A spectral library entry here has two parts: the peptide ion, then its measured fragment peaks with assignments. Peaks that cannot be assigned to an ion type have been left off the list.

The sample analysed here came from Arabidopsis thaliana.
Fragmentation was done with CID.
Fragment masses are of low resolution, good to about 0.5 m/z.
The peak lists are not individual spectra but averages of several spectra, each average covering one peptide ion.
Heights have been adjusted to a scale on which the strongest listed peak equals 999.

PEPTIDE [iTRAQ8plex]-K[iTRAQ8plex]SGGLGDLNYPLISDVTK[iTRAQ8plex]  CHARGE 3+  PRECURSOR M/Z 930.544
451.50	137	y1
552.50	86	y2
612.61	427	b7++
651.48	80	y3
718.42	77	y10-H2O++
726.10	493	b9++
798.50	82	b10-H2O++
807.77	999	b10++
853.56	231	y5
854.61	85	y5 M+1
912.65	232	b12++
969.37	333	b13++
1170.51	111	b17++
1176.71	484	y8
1177.68	285	y8 M+1
1566.88	70	y11
Confidence: confident, 99%